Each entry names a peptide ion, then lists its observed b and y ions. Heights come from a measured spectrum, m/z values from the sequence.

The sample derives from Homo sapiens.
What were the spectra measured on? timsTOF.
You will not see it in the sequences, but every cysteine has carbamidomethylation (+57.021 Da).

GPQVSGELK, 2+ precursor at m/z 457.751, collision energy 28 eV
260.1969 34 = y2
283.1401 60 = b3
382.2085 53 = b4
389.2395 17 = y3
446.2609 49 = y4
469.2405 41 = b5
533.2930 100 = y5
632.3614 94 = y6
655.3046 32 = b7
760.4199 36 = y7

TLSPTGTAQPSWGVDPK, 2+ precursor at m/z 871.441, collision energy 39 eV
359.1925 54 = y3
857.4363 57 = b9
885.4465 100 = y8
1343.6591 59 = y13
1440.7118 60 = y14
1498.7173 50 = b15

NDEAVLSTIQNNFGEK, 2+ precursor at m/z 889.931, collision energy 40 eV
230.0771 39 = b2
333.1768 20 = y3
359.1198 61 = b3
430.1569 48 = b4
480.2453 31 = y4
529.2253 100 = b5
594.2882 35 = y5
642.3093 78 = b6
708.3311 31 = y6
729.3414 100 = b7
830.3890 29 = b8
836.3897 35 = y7
943.4731 24 = b9
949.4738 63 = y8
1050.5215 30 = y9
1071.5317 22 = b10
1137.5535 63 = y10
1250.6376 28 = y11
1349.7059 59 = y12
1420.7430 10 = y13
1446.6859 21 = b13
1503.7074 17 = b14
1549.7856 13 = y14

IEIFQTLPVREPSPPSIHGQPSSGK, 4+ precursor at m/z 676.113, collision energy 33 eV
243.1339 61 = b2
291.1663 29 = y3
356.2180 60 = b3
378.1983 59 = y4
399.1987 100 = y8^2
475.2511 64 = y5
503.2864 39 = b4
596.3094 77 = y12^2
603.3097 28 = y6
631.3450 27 = b5
639.8255 38 = y13^2
660.3311 59 = y7
688.3519 36 = y14^2
732.3926 41 = b6
797.3900 26 = y8
845.4767 40 = b7
880.4579 51 = y17^2
910.4741 40 = y9
928.9843 99 = y18^2
985.5264 42 = y19^2
997.5062 87 = y10
1036.0502 42 = y20^2
1094.5588 46 = y11
1100.0795 30 = y21^2
1173.6136 41 = y22^2
1191.6117 28 = y12

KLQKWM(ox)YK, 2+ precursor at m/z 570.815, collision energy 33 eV
242.1863 54 = b2
370.2449 54 = b3
771.3858 35 = y5
899.4444 59 = y6
994.5179 31 = b7
1012.5284 100 = y7